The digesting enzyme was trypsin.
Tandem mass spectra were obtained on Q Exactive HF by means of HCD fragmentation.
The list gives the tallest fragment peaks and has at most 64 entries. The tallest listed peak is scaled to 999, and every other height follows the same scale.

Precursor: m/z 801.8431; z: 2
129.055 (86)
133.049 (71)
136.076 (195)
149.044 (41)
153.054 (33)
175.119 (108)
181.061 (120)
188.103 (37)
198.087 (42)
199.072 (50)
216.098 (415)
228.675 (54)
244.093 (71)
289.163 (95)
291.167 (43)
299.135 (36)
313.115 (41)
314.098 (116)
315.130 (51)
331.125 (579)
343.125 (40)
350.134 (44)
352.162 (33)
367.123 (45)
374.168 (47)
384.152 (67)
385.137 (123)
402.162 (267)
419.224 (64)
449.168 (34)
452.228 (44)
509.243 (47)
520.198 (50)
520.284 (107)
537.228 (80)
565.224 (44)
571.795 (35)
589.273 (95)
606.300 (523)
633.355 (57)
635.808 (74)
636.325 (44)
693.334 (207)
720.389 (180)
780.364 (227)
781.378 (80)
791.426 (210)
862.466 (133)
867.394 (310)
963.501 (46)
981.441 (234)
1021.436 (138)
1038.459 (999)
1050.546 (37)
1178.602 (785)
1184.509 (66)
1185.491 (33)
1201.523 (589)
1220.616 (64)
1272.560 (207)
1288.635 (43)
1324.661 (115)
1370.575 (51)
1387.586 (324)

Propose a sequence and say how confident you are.
1. SQDAYGNSSSPGYNR, 99%

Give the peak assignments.
  136.08 Y immonium
  175.12 y1
  188.10 a2
  198.09 b2-H2O
  199.07 b2-NH3
  216.10 b2
  244.09 QD internal
  289.16 y2
  313.12 b3-H2O
  314.10 b3-NH3
  315.13 QDA internal
  331.13 b3
  350.13 DAY internal
  374.17 a4
  384.15 b4-H2O
  385.14 b4-NH3
  402.16 b4
  452.23 y3
  509.24 y4
  537.23 a5
  565.22 b5
  589.27 y5-NH3
  606.30 y5
  693.33 y6
  780.36 y7
  867.39 y8
  981.44 y9
  1021.44 y10-NH3
  1038.46 y10
  1201.52 y11
  1272.56 y12
  1387.59 y13

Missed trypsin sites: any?
The peptide contains none.

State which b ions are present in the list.
b2, b3, b4 and b5.